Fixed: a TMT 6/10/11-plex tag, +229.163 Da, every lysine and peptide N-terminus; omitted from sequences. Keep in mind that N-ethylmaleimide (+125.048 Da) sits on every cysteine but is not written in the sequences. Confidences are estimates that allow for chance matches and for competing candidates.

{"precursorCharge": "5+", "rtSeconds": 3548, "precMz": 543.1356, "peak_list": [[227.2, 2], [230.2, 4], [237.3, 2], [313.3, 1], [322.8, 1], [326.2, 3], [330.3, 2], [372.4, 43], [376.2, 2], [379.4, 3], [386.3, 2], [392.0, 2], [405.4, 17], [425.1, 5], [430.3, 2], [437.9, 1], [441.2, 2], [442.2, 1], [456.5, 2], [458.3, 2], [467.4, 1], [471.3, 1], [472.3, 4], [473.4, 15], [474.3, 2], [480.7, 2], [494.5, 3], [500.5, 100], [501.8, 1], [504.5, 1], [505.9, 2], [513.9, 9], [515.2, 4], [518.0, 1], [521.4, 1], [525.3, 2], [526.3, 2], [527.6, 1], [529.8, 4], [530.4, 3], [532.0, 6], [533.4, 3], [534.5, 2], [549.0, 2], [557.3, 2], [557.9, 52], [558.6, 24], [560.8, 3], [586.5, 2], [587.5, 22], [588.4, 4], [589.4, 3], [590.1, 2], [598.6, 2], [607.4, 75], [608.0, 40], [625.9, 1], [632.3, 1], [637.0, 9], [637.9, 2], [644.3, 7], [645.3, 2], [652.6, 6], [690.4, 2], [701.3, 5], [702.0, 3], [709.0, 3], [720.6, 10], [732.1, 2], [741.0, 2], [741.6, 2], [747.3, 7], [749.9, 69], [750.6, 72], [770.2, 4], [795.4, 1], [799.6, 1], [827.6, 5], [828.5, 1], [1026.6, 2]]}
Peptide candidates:
1) VEGEIKVPEVDIKDPK (confidence 99%)
Calculated mass: 2710.6292 Da
Intensity explained: 53%
Bond coverage: 10 of 15
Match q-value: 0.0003
Protein: AHNAK nucleoprotein (Ahnak, E9Q616)
Species: Mus musculus
Precursor neutral mass: 2710.642 Da
Stretches of unproven order: V1-E2, I5-K6, I12-D14, P15-K16
Ions assigned:
458.3	b2+
473.4	y2+
474.3	y2+ isotope
500.5	y9+++
515.2	b3+
557.9	b6++
587.5	y6++
607.4	b7++
637.0	y7++
644.3	b4+
645.3	b4+ isotope
701.3	y8++
720.6	b9++
749.9	y9++
770.2	b10++
827.6	b11++

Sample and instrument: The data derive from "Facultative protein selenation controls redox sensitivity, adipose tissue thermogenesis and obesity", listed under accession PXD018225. The analysed material came from Mus musculus. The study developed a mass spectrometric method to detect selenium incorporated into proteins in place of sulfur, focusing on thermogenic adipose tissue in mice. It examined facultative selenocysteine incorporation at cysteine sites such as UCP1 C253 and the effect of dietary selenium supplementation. The peptides come from proteins digested with trypsin. The mass spectrometer used was LTQ Orbitrap Velos, with CID as the fragmentation method. Fragments were measured at unit resolution, so match them within 0.5 m/z.